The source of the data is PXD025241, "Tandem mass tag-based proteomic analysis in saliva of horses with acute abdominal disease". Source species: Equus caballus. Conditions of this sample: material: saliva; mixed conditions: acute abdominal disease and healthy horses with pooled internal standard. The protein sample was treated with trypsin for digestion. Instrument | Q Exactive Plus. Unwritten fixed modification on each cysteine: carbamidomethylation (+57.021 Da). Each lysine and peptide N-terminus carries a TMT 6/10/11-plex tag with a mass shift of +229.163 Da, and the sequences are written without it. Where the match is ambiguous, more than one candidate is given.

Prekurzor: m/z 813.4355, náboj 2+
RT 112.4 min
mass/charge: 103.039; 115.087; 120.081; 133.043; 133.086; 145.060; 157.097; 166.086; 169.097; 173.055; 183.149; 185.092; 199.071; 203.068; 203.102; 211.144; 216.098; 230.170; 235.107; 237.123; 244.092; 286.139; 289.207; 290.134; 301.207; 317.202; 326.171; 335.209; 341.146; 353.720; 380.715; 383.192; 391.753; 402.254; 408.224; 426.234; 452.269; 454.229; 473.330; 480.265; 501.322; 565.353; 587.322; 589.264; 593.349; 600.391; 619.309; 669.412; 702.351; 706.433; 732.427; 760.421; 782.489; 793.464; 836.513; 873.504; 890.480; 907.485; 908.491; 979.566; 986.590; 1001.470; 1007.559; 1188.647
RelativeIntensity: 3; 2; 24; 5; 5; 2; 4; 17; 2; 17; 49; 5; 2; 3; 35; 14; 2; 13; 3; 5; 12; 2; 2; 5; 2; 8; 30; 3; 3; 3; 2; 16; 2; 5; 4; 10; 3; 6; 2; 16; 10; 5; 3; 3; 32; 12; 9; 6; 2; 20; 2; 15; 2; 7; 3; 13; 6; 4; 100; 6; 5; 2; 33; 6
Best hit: SYLLSDVPIDGAF (very strong, 99%)
Theoretical neutral mass: 1624.8551 Da; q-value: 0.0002; Source protein: Prolactin-inducible protein homolog (PIP, F6V6R7); Residues: 70-82; Observed mass: 1624.856 Da; Residues whose order the peaks leave open: P8-G11
Matched peaks: 120.081 Imm-F, 145.060 int. DG-CO, 166.086 y1, 173.055 int. DG, 183.149 int. PI-CO, 203.068 int. SD, 211.144 int. PI, 230.170 tag ion, 237.123 y2, 244.092 int. DGA, 286.139 int. IDG, 289.207 a1, 317.202 b1, 326.171 int. PID, 383.192 int. PIDG, 452.269 a2, 454.229 int. PIDGA, 480.265 b2, 565.353 a3, 593.349 b3, 619.309 y6, 706.433 b4, 793.464 b5, 890.480 b6-H2O, 908.491 b6, 979.566 a7, 1007.559 b7